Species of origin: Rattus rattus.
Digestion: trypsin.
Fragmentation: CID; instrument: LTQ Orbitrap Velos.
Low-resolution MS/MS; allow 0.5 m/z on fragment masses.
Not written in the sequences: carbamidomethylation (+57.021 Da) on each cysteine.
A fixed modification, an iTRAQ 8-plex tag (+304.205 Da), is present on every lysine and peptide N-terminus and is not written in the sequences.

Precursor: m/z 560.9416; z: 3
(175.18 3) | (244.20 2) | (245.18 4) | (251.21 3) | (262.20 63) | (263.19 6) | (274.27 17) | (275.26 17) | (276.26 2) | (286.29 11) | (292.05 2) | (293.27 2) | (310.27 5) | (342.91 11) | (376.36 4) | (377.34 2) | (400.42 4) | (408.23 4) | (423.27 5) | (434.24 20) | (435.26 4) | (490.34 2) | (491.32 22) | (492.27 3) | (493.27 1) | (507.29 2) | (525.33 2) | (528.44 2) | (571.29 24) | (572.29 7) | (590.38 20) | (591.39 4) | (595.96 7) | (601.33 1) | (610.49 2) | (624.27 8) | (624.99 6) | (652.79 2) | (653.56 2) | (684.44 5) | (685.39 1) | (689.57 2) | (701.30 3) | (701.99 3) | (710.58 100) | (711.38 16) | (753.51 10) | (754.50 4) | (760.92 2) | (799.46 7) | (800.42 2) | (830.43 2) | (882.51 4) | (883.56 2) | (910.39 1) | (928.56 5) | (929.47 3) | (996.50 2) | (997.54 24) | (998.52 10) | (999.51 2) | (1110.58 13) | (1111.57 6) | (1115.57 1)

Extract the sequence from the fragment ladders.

The precursor ion (m/z 560.9416, charge 3+) has a neutral mass of 1679.803 Da.

y ladder, starting at 19.018 for water plus a proton, read from the C-terminus:
y1 175.18: +156.16 = R
y2 262.20: +87.02 = S
y4 434.24: +172.04 = a gap consistent with A + T, or D + G
y5 571.29: +137.05 = H
y6 684.44: +113.15 = L/I
y7 799.46: +115.02 = D
y8 928.56: +129.10 = E
Delta mass, final y ion to intact peptide (MH+): 752.25 = a gap of unknown composition

b fragments, read from the N-terminus, starting with one proton (1.007):
b1 376.36: +375.35 = A with the terminal +304.21
b2 491.32: +114.96 = D
b3 590.38: +99.06 = V
b4 753.51: +163.13 = Y
b5 882.51: +129.00 = E
b6 997.54: +115.03 = D
b7 1110.58: +113.04 = L/I

These steps get as far as ADVYEDLH[172.04]SR, leaving the gaps open. Read L as L or I.

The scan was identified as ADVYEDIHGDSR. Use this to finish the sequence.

GD accounts for the 172.04 gap (calc. 172.048).
Its calculated mass is 1679.806 Da, and the precursor gives 1679.803.

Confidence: 99%
Labelled peaks: 175.18 is y1, 244.20 is y2-H2O, 245.18 is y2-NH3, 262.20 is y2, 286.29 is y5++, 342.91 is y6++, 376.36 is b1, 400.42 is y7++, 434.24 is y4, 435.26 is y4 isotope, 491.32 is b2, 492.27 is b2 isotope, 571.29 is y5, 590.38 is b3, 591.39 is b3 isotope, 595.96 is y10++, 624.27 is b8++, 684.44 is y6, 685.39 is y6 isotope, 710.58 is b10++, 753.51 is b4, 754.50 is b4 isotope, 799.46 is y7, 800.42 is y7 isotope, 882.51 is b5, 883.56 is b5 isotope, 928.56 is y8, 929.47 is y8 isotope, 997.54 is b6, 998.52 is b6 isotope, 1110.58 is b7, 1111.57 is b7 isotope